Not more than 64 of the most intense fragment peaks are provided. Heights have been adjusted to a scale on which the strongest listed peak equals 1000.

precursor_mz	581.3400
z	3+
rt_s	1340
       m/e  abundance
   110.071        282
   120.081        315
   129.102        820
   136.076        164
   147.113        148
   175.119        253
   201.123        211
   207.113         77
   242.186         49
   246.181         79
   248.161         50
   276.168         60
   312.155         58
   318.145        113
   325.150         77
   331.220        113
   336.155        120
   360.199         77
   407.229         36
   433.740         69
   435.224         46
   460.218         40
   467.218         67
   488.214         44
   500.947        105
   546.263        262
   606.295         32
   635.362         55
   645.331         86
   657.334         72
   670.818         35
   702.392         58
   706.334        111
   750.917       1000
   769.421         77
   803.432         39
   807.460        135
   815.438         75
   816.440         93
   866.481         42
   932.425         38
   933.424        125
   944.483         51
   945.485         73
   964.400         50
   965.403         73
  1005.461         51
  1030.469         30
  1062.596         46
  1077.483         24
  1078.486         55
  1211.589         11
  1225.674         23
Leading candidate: KLPQGRPVPPLGPETR [99%]
Modified residues: none
Formula: C78H132N24O21
Precursor error: -1.0 ppm
Intensity explained: 31%
Protein: Ral GTPase-activating protein subunit beta (RALGAPB, Q86X10)
Position in protein: 1327-1342
Peak identities: 175.119 (y1) | 276.168 (y2) | 769.421 (y7) | 866.481 (y8) | 433.740 (y8^2) | 1062.596 (y10) | 702.392 (y13^2) | 750.917 (y14^2) | 500.947 (y14^3) | 807.460 (y15^2) | 242.186 (b2) | 635.362 (PQGRPV internal)

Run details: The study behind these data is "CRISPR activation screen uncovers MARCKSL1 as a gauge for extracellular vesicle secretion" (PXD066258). organism=Homo sapiens. Digested with trypsin. The fragmentation method was HCD.